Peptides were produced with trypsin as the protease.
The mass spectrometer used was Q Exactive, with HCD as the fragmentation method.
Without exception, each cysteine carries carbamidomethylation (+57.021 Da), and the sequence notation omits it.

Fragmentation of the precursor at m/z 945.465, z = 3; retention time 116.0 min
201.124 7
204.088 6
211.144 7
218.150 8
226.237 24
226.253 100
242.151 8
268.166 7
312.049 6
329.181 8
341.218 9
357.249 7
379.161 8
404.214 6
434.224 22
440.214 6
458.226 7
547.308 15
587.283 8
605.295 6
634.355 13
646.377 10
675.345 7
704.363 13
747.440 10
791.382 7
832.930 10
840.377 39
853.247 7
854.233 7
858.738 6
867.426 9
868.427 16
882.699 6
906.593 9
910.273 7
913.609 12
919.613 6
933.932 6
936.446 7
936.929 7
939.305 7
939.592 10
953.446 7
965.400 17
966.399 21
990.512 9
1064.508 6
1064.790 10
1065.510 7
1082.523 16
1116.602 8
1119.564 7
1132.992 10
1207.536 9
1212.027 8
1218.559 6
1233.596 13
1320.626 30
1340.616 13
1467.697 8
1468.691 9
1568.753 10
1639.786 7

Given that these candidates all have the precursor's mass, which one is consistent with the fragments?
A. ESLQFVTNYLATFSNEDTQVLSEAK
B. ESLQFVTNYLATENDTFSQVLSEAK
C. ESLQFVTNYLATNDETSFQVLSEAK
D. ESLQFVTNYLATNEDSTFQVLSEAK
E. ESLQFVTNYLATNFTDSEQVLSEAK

Choice A, ESLQFVTNYLATFSNEDTQVLSEAK.

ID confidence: near certain
Fragment assignments: y2-17 at 201.124, y2 at 218.150, y3-18 at 329.181, internal QVL at 341.218, internal TNY at 379.161, y4 at 434.224, b4-18 at 440.214, b4 at 458.226, y5 at 547.308, b5-18 at 587.283, b5 at 605.295, y6 at 646.377, b6 at 704.363, y16-17^2+ at 868.427, y9 at 990.512, b9-18 at 1064.508, b9-18 iso1 at 1065.510, b9 at 1082.523, y10 at 1119.564, y11 at 1233.596, y12 at 1320.626, y13 at 1467.697, y13 iso1 at 1468.691, y14 at 1568.753, y15 at 1639.786